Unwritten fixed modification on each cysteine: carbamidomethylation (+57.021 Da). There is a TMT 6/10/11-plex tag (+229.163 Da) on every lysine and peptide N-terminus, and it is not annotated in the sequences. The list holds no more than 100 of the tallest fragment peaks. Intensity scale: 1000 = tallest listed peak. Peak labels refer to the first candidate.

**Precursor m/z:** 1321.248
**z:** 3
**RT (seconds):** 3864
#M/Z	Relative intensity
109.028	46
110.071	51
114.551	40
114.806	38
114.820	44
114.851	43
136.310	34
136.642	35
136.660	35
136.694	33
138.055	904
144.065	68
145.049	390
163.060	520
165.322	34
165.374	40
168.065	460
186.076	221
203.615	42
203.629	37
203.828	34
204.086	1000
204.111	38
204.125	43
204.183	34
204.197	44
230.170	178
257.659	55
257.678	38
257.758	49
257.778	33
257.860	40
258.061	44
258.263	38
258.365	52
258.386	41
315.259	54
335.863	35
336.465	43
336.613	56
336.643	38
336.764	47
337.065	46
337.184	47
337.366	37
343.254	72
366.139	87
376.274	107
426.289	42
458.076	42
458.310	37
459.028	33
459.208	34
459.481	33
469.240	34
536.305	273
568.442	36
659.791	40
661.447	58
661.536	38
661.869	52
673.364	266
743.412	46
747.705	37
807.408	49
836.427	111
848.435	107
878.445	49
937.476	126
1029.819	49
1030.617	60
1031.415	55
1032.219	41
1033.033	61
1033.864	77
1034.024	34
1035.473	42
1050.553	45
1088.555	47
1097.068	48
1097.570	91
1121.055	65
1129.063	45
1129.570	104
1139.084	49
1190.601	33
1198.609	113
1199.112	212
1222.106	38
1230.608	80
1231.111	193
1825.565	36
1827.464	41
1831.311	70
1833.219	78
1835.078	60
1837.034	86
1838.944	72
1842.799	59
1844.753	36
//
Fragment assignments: 376.274 y1; 536.305 y2; 673.364 y3; 337.184 y3++; 836.427 y4; 937.476 y5; 469.240 y5++; 1050.553 y6; 343.254 b1; 807.408 b5; 878.445 b6; 426.289 b2-CH4SO; 743.412 b5-CH4SO; 315.259 a1; 138.055 HexNAc fragment; 144.065 HexNAc fragment; 168.065 HexNAc-2H2O; 186.076 HexNAc-H2O; 204.086 HexNAc; 366.139 HexHexNAc; 1129.063 Y0++; 1230.608 Y1++; 110.071 imm H; 230.170 tag ion; 1129.570 Y0++ iso1; 1231.111 Y1++ iso1
Proposed sequence: LM(+15.99)STEASQN(+1702.58)ITYHCK at M+2 (90%)
Calculated mass: 3958.7098 Da
Matched intensity: 51%
Bond coverage: 9 of 14
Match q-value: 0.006
Protein's organism: Mus musculus
Residues the ladder does not order: M2-E5, S7-N9

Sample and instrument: Organism(s): Mus musculus. Experimental condition: material: primary lung fibroblasts; tmt channels: control, hypoosmotic, hyperosmotic, low temperature, high temperature (duplicates) mixed in one run. The digest was prepared with trypsin. Instrument used: Q Exactive. Fragmentation used: HCD.